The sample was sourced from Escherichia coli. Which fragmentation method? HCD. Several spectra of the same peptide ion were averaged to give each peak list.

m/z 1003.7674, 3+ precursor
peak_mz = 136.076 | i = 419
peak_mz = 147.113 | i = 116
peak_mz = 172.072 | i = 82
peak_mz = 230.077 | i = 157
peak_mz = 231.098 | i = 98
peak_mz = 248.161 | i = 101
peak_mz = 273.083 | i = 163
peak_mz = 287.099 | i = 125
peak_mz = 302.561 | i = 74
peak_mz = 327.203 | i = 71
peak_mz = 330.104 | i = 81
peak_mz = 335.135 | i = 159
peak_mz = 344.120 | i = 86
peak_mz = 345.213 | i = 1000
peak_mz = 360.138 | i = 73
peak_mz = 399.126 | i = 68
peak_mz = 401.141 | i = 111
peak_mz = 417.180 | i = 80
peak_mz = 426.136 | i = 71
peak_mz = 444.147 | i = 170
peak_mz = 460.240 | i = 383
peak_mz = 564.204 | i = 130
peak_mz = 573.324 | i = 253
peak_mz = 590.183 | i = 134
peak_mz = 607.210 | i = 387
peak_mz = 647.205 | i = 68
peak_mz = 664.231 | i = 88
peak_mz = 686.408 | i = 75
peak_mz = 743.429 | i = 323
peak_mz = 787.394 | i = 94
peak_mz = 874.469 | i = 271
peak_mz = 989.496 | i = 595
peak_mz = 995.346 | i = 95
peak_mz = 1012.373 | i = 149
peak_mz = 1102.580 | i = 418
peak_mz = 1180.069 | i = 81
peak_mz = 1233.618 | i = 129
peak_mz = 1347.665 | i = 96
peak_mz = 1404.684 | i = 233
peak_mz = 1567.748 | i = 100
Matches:
1. [Carbamyl]-GGDGNYGYNAATEEYGNMIDMGILDPTK, probability 0.99
Modifications: carbamylation on the N-terminus | Chemical formula: C127H189N33O48S2 | Calculated mass: 3008.2804 Da | Matched intensity: 92% | Bond coverage: 20 of 27 | Organism: Escherichia coli
Peak identities: y1+ +K (147.113), y2+ +T (248.161), y3+ +P (345.213), y4+ +D (460.240), y5+ +L (573.324), y6+ +I (686.408), y7+ +G (743.429), y8+ +M (874.469), y9+ +D (989.496), y10+ +I (1102.580), y11+ +M (1233.618), y12+ +N (1347.665), y13+ +G (1404.684), y14+ +Y (1567.748), b3+ +[Carbamyl]-GGD (273.083), b4+ +G (330.104), b5+ +N (444.147), b6+ +Y (607.210), b7+ +G (664.231), b10+ +YNA (1012.373), y3-H2O+ (327.203), b5-H2O+ (426.136), b6-NH3+ (590.183), b7-NH3+ (647.205), b10-NH3+ (995.346), internal-GN (172.072), internal-GDG (230.077), internal-TE (231.098), internal-DGN (287.099), internal-GNY (335.135), internal-GDGN (344.120), internal-TEE (360.138), internal-IDMG (417.180), Imm-Y (136.076)